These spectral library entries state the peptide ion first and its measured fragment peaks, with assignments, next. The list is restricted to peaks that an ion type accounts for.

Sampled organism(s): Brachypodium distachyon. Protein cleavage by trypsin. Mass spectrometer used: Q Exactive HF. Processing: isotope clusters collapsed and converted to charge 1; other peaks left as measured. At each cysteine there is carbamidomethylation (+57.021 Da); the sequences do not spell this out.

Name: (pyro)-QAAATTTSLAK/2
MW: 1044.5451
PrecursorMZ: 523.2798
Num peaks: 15
129.10 65 y1-H2O
130.09 23 y1-NH3
147.11 41 y1
155.08 24 a2
183.08 18 b2
218.15 35 y2
226.12 65 a3
254.11 79 b3
297.16 31 a4
325.15 20 b4
331.24 18 y3
418.26 18 y4
519.31 36 y5
620.36 100 y6
721.41 92 y7
Confidence: 0.99

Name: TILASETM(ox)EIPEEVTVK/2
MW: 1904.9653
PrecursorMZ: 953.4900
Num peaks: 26
129.10 8 y1-H2O
130.09 3 y1-NH3
147.11 12 y1
185.13 6 int(LA)
187.14 37 a2
215.14 51 b2
227.10 5 int(PE)
246.18 4 y2
328.22 31 b3
347.23 17 y3
356.15 6 int(PEE)
378.13 5 int(ETM(ox))
389.17 3 int(ASET)
399.26 10 b4
446.30 8 y4
455.21 7 int(PEEV)
556.26 4 int(PEEVT)
575.34 4 y5
637.32 4 y11-H2O²⁺
801.43 100 y7
914.52 10 y8
1043.56 10 y9
1190.59 9 y10
1291.65 8 y11
1443.71 7 y13-CH4SO
1507.72 16 y13
Confidence: 0.99

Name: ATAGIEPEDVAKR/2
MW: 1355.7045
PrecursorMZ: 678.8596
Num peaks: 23
143.12 4 int(GI-CO)
145.10 5 a2
155.08 10 b2-H2O
171.11 5 int(GI)
173.09 9 b2
175.12 12 y1
226.12 10 b3-H2O
230.11 5 int(TAG)
242.15 6 int(AGI)
283.14 4 b4-H2O
301.15 22 b4
343.20 4 int(TAGI)
386.24 12 a5
396.22 7 b5-H2O
414.24 5 b5
473.32 11 y4
588.34 4 y5
814.44 100 y7
925.47 18 y8-H2O
943.48 52 y8
1056.57 8 y9
1113.59 17 y10
1184.63 16 y11
Confidence: 0.99